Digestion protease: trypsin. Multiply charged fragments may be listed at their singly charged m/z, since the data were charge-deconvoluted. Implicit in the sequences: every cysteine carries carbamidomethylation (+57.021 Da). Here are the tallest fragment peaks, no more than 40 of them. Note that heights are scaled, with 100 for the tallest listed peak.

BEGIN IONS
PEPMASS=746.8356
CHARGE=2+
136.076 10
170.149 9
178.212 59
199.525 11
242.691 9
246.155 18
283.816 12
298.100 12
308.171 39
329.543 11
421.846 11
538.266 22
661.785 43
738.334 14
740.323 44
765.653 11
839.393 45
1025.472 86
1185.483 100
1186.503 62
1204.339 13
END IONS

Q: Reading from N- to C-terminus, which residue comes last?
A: It is arginine (R).

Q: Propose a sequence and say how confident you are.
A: GIHCWVSDYEAR, very strong

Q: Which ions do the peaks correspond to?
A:
  136.076 imm(Y)
  246.155 y2+
  298.100 int. HC
  308.171 b3+
  538.266 y4+
  661.785 y10++
  738.334 precursor-NH3++
  740.323 y6+
  839.393 y7+
  1025.472 y8+
  1185.483 y9+

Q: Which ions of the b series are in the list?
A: b3.

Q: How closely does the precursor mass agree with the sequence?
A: The calculated value is m/z 746.8355, and the resulting error is +0.1 ppm.